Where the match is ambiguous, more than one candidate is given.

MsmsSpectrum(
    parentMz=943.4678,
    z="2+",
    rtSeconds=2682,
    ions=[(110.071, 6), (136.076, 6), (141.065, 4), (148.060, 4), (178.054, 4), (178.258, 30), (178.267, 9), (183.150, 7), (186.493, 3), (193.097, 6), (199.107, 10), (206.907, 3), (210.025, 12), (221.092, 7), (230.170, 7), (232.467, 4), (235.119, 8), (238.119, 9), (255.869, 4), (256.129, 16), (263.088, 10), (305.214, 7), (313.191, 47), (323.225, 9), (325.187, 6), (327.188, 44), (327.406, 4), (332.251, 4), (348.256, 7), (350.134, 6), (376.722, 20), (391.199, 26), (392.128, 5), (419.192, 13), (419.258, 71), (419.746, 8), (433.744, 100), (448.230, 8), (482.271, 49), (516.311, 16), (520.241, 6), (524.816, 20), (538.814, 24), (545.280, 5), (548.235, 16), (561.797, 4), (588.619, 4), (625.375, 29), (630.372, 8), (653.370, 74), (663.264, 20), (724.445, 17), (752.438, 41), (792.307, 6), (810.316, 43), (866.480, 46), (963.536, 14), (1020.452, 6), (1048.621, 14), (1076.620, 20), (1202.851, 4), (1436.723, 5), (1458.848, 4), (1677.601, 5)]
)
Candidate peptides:
* [TMTpro]-NPHVNPLPTGYEDE | secure
Mods: a TMTpro tag on the N-terminus
Molecular formula: C77[13C]7H125N19[15N]2O28
Calculated monoisotopic mass: 1884.9178 Da
Bond coverage: 10 of 13
Protein match: Cytochrome c oxidase subunit 6A1, mitochondrial (Cox6a1, P43024)
Protein positions: 98-111
Taxon: Mus musculus
Neutral mass: 1884.921 Da
Order taken from the database: P8-Y11
Peak assignments:
y1: 148.060
y2: 263.088
y3: 392.128
y7: 810.316
y9: 1020.452
b1: 419.258
b2: 516.311
b3: 653.370
b4: 752.438
b5: 866.480
b6: 963.536
b7: 1076.620
b7^2: 538.814
y7-H2O: 792.307
a3: 625.375
a4: 724.445
a7: 1048.621
internal GY-CO: 193.097
internal PT: 199.107
internal GY: 221.092
internal PH: 235.119
internal PTG-H2O: 238.119
internal PTG: 256.129
internal NPL: 325.187
internal GYE: 350.134
internal PTGY: 419.192
internal PHVN: 448.230
internal PHVNP: 545.280
internal PTGYE: 548.235
internal PTGYED: 663.264
immonium H: 110.071
immonium Y: 136.076
tag ion: 305.214

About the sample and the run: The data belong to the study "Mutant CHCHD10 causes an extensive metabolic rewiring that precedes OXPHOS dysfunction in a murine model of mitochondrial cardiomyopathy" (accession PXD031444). Species: Mus musculus. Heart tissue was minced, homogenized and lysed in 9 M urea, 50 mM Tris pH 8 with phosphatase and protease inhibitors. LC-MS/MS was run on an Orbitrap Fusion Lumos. Sample details: material: heart. The sample was digested using trypsin. How were the spectra acquired? On Orbitrap Fusion Lumos, using HCD.